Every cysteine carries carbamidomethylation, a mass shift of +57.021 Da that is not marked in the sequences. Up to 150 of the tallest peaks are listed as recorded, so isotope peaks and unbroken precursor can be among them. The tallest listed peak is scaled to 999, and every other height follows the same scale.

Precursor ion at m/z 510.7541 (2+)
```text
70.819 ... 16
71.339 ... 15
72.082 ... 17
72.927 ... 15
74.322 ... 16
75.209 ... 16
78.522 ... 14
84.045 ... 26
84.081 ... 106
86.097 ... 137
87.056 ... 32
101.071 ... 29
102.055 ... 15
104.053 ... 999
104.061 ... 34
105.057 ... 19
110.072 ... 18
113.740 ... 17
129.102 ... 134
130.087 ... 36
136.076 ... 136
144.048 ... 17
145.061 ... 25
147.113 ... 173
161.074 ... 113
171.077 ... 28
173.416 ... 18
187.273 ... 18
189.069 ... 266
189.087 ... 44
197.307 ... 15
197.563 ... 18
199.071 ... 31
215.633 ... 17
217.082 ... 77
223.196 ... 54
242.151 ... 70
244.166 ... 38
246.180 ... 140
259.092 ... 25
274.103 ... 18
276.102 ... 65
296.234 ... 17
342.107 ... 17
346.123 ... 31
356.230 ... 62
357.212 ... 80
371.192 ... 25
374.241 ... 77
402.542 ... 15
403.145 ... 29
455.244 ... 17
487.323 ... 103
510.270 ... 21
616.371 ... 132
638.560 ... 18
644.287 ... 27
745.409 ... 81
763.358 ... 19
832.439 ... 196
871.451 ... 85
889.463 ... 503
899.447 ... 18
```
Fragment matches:
72.08 imm(V)
84.05 imm(E-H2O)
84.08 imm(K-NH3)
86.10 imm(L/I)
101.07 imm(Q)
102.06 imm(E)
104.05 imm(M)
105.06 imm(M) isotope
129.10 y1-H2O
130.09 y1-NH3
145.06 internal-GS
147.11 y1
161.07 a2
189.07 b2
189.09 internal-SE-CO
199.07 internal-SE-H2O
217.08 internal-SE
242.15 internal-LQ
244.17 y4(2+)
246.18 y2
259.09 internal-EE
274.10 internal-GSE
276.10 b3
346.12 internal-SEE
356.23 y3-H2O
357.21 y3-NH3
371.19 internal-ELQ
374.24 y3
403.15 internal-GSEE
487.32 y4
616.37 y5
745.41 y6
832.44 y7
871.45 y8-H2O
889.46 y8
Peptide call: MGSEELQVK
Estimated confidence: 99%
Lower-ranked matches: none close
PTMs: none
Molecular formula: C42H73N11O16S
Calculated monoisotopic mass: 1019.4957 Da
Error: -2.1 ppm
Backbone bonds with an ion: 8 of 8
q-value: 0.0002

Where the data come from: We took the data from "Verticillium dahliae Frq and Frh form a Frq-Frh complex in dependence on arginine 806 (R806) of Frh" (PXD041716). This sample is of Verticillium dahliae JR2 origin. The study tests whether the clock proteins Frq and Frh of the plant pathogenic fungus Verticillium dahliae form a complex, and whether this depends on arginine 806 of Frh. GFP pull-downs from strains expressing Frh-GFP or Frh(R806H)-GFP were compared with a wild-type control carrying free GFP, in three biological replicates. Experimental condition: strain: JR2; material: mycelium; medium: simulated xylem medium; time: 2 days; extract: GFP pull-down eluate. Protein digestion was performed with trypsin. Instrument: Q Exactive HF. Multiply charged fragments may be listed at their singly charged m/z, since the data were charge-deconvoluted.